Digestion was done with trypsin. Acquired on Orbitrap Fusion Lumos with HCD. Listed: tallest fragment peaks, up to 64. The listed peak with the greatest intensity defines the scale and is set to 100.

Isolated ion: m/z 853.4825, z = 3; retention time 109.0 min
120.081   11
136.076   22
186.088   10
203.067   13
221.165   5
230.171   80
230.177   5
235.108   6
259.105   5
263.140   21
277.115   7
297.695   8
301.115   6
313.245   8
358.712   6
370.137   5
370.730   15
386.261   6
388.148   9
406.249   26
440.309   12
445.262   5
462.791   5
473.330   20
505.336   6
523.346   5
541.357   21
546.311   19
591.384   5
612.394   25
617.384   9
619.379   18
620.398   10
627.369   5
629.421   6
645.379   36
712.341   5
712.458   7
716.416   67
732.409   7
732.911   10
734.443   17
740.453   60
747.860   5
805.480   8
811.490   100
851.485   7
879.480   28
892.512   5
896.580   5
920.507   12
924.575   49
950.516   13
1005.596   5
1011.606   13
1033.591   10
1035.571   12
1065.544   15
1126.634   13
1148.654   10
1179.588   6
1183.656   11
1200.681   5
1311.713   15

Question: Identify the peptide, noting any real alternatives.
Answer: [+229.1629]-PLTAQAISDGQVIDSVNFK[+229.1629]P - almost certain, 99%

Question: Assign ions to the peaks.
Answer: {"y2": 473.330, "y3": 620.398, "y4": 734.443, "y7": 1035.571, "y8": 1148.654, "b2": 440.309, "b3": 541.357, "b4": 612.394, "b5": 740.453, "b6": 811.490, "b7": 924.575, "b8": 1011.606, "b9": 1126.634, "b10": 1183.656, "b11": 1311.713, "b3-H2O": 523.346, "a5": 712.458, "a7": 896.580, "int. GQ": 186.088, "int. SD": 203.067, "int. DGQ": 301.115, "int. SDGQ": 388.148, "int. FK[+229.1629]": 505.336, "int. NFK[+229.1629]": 619.379, "immonium F": 120.081, "whole tag": 230.171}

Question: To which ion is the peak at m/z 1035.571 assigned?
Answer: Identity of m/z 1035.571: y7 - the last 7 residues (DSVNFKP), charge 1+.

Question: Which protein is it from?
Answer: Prokaryotic membrane lipoprotein lipid attachment site profile (Dhaf_4456, B8FVQ8), residues 121 to 140.